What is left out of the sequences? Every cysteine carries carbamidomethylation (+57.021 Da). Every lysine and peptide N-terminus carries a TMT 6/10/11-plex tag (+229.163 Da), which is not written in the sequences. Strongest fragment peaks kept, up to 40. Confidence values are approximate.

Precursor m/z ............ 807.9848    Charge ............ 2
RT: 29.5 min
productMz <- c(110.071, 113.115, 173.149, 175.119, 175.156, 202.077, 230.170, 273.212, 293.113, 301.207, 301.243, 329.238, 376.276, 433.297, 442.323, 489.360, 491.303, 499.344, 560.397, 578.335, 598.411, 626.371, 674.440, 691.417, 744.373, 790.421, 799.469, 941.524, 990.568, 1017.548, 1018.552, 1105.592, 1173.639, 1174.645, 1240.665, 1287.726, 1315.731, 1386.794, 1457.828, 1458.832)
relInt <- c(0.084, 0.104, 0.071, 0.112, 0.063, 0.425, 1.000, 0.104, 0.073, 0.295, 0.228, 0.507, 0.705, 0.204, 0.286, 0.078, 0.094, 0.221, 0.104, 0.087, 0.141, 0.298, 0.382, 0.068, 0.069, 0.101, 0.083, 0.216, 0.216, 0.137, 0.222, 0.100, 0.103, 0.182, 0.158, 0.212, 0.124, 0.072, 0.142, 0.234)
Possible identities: {"VIGVGGGGN(+0.98)NALK": 0.98}
Modifications: deamidation on N9
Elemental formula: C65[13C]8H125N17[15N]2O21
Calculated monoisotopic mass: 1613.9507 Da
Mass error: +2.7 ppm
Backbone bonds with an ion: 8 of 12
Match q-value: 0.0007
Order taken from the database: G5-N9
Ion assignments:
whole tag: 230.170
a1: 301.243
b1: 329.238
y1: 376.276
b2: 442.323
y2: 489.360
b3: 499.344
y3: 560.397
b4: 598.411
y4: 674.440
p-NH3++: 799.469
b9: 941.524
y9: 1017.548
y11: 1173.639

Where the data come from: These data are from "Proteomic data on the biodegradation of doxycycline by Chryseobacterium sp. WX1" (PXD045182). Organism(s): Chryseobacterium sp. P567. Recorded for this sample: strain: WX1; material: cells; time: 24 h; medium: doxycycline degradation medium. Enzyme used for proteolysis: trypsin. Fragmentation was carried out by HCD, with Orbitrap Exploris 480 as the instrument.